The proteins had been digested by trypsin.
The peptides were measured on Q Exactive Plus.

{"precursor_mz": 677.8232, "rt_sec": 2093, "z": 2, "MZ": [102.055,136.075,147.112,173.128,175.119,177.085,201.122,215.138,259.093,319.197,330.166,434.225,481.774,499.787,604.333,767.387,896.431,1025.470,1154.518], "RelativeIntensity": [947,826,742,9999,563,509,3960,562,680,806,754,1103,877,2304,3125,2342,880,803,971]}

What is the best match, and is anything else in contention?
1. SLEEEYGLDTAK: high

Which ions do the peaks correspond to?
{"immonium E": 102.06, "immonium Y": 136.08, "y1": 147.11, "a2": 173.13, "b2": 201.12, "EE internal": 259.09, "y3": 319.20, "b3": 330.17, "y4": 434.23, "y6": 604.33, "y7": 767.39, "y8": 896.43, "y9": 1025.47, "y10": 1154.52}

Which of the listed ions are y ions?
y1, y3, y4, y6, y7, y8, y9 and y10.

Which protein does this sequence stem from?
NEDD8-activating enzyme E1 regulatory subunit (nae1, Q6NTW6), residues 396 to 407; the same sequence is also encoded elsewhere (other genes: 1).